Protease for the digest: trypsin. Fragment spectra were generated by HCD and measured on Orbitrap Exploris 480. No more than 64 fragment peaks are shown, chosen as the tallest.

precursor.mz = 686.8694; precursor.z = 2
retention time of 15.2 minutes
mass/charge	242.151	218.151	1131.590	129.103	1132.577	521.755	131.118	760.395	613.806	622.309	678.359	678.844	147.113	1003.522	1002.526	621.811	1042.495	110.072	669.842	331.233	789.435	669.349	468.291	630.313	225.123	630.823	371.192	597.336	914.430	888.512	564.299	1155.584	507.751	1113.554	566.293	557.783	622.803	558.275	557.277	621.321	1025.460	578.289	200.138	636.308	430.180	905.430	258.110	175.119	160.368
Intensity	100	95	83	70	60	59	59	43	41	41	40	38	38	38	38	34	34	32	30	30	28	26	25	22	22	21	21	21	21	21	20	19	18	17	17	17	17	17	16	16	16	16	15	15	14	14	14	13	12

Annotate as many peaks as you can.
immonium H	110.07
y1-H2O+	129.10
y1+	147.11
y2-H2O+	200.14
y2+	218.15
b2-NH3+	225.12
b2+	242.15
internal-QE	258.11
y3+	331.23
b3+	371.19
y4+	468.29
b8++	521.76
y9-NH3++	557.78
y9++	566.29
b9++	578.29
y5+	597.34
b10++	613.81
y10-H2O++	621.32
y10-NH3++	621.81
y10-NH3++ isotope	622.31
y10++	630.31
p-NH3++	678.36
y6+	760.40
b7+	905.43
y8+	1002.53
y8+ isotope	1003.52
b8-NH3+	1025.46
b8+	1042.50
y9-H2O+	1113.55
y9+	1131.59
b9+	1155.58

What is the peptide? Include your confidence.
LQENKYEHIAK (confidence 99%)

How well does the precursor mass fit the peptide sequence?
The calculated value is m/z 686.8646, and the resulting error is +7.0 ppm.

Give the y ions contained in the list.
y1, y2, y3, y4, y5, y6, y8, y9 and y10.

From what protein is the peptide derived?
Phosphoenolpyruvate synthase (C3Y92_12885, A0A4P6HLI7, Solidesulfovibrio carbinolicus), residues 1097 to 1107.